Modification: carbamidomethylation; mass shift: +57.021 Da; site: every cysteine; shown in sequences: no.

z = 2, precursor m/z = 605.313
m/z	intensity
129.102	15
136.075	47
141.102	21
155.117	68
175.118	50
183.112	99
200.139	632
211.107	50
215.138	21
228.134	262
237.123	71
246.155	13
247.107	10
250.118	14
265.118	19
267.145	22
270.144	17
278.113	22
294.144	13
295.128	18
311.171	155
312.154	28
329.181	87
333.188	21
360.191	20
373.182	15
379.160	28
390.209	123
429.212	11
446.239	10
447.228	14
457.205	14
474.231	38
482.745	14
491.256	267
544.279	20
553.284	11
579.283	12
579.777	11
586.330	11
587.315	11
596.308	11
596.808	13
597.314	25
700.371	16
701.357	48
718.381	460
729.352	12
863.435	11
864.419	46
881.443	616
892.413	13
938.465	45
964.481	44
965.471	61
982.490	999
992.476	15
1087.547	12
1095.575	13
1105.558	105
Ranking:
1. NLTYNLTGSAR [0.99]
Modifications: none; Formula: C51H84N16O18; Calculated monoisotopic mass: 1208.6149 Da; Matched intensity: 87%; Bonds covered: 9 of 10; Organism: Flavobacterium johnsoniae; Observed mass: 1208.611 Da; Order not fixed by the main ion series: N5-L6
Ion assignments: 175.118 [y1], 246.155 [y2], 333.188 [y3], 390.209 [y4], 491.256 [y5], 718.381 [y7], 881.443 [y8], 982.490 [y9], 1095.575 [y10], 228.134 [b2], 329.181 [b3], 373.182 [y4-NH3], 586.330 [y6-H2O], 587.315 [y6-NH3], 700.371 [y7-H2O], 863.435 [y8-H2O], 864.419 [y8-NH3], 965.471 [y9-NH3], 482.745 [y9-H2O^2+], 211.107 [b2-NH3], 311.171 [b3-H2O], 312.154 [b3-NH3], 474.231 [b4-H2O], 701.357 [b6-H2O], 200.139 [a2], 596.308 [p-H2O^2+], 215.138 [int LT], 237.123 [int TY-CO], 247.107 [int TY-H2O], 250.118 [int YN-CO], 265.118 [int TY], 278.113 [int YN], 379.160 [int TYN], 136.075 [immonium Y], 596.808 [p-H2O^2+ 13C]

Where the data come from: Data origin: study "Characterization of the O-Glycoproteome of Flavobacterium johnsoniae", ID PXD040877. Sample origin: Flavobacterium johnsoniae UW101. Cells fractionated into membrane, soluble and culture fluid; SDS-PAGE, 12 gel bands excised, in-gel trypsin digestion; label-free LC-MS/MS on Orbitrap Fusion Lumos. Sample details: strain: UW101; extract: SDS-PAGE gel bands, trypsin digest. The sample was digested using trypsin. Instrument: Orbitrap Fusion Lumos.